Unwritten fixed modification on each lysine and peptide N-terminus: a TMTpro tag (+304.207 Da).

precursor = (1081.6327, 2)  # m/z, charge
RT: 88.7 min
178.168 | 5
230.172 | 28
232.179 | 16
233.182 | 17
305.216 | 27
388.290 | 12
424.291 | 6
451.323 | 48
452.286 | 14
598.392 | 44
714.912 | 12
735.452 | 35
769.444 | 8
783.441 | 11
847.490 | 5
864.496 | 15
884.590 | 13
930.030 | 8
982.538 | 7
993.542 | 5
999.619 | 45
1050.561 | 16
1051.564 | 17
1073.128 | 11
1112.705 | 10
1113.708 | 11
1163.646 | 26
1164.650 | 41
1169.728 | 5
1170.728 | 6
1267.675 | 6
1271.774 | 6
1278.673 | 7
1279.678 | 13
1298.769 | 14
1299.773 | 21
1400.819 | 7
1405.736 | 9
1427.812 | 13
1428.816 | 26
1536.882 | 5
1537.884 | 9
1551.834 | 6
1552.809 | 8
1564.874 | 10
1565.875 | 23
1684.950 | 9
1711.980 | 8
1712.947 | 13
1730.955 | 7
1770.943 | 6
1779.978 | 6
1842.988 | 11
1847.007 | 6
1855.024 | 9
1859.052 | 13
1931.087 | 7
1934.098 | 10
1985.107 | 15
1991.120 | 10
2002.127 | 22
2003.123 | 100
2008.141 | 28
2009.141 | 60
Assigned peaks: 451.323 [y1], 598.392 [y2], 735.452 [y3], 864.496 [y4], 993.542 [y5], 1050.561 [y6], 1163.646 [y7], 1278.673 [y8], 452.286 [b1], 884.590 [b2], 999.619 [b3], 1112.705 [b4], 1169.728 [b5], 1298.769 [b6], 1427.812 [b7], 1564.874 [b8], 424.291 [a1], 1536.882 [a8], 1073.128 [p-NH3++], 305.216 [intact tag], 1051.564 [y6 13C], 1113.708 [b4 13C], 1170.728 [b5 13C], 1299.773 [b6 13C], 1537.884 [a8 13C]
Possible sequences: {"FKDLGEEHFK": 0.99}
Mods: only the fixed ones
Error: +7.2 ppm
Matched intensity: 41%
Backbone bonds with an ion: 9 of 9
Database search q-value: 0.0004
Source protein: Albumin (ALB, P02769)
Organism: Bos taurus
Precursor neutral mass: 2161.251 Da

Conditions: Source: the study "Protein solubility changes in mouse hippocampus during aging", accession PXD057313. The sample analysed here came from Mus musculus. The sample: run type: fraction series; material: hippocampus; fraction: 7. Digestion protease: trypsin. Mass spectrometer: Orbitrap Exploris 480. Fragmentation method: HCD.